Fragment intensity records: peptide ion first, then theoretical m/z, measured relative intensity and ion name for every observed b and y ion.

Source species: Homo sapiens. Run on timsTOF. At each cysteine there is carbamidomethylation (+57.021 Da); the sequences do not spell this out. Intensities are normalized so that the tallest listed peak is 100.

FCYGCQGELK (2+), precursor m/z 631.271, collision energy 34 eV
-----
688.222, 100 (b5)
308.106, 89 (b2)
734.350, 82 (y6)
574.320, 73 (y5)
791.372, 56 (y7)
954.435, 27 (y8)
260.197, 12 (y2)
-----

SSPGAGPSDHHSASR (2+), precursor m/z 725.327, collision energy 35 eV
-----
420.220, 100 (y4)
694.338, 86 (y6)
400.183, 55 (b5)
893.375, 46 (b10)
1178.530, 43 (y12)
557.279, 41 (y5)
756.316, 41 (b9)
993.450, 34 (y9)
1030.434, 31 (b11)
-----

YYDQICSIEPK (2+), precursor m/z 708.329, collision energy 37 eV
-----
733.355, 100 (y6)
846.439, 54 (y7)
573.324, 45 (y5)
1089.525, 41 (y9)
327.134, 35 (b2)
442.161, 34 (b3)
244.166, 28 (y2)
930.366, 28 (b7)
486.292, 24 (y4)
570.219, 21 (b4)
683.304, 18 (b5)
373.208, 16 (y3)
974.498, 14 (y8)
1252.588, 13 (y10)
1172.493, 7 (b9)
-----

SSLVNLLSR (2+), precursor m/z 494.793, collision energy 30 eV
-----
701.430, 100 (y6)
602.362, 33 (y5)
375.235, 32 (y3)
488.319, 26 (y4)
262.151, 24 (y2)
288.155, 19 (b3)
387.224, 18 (b4)
901.547, 15 (y8)
814.515, 14 (y7)
-----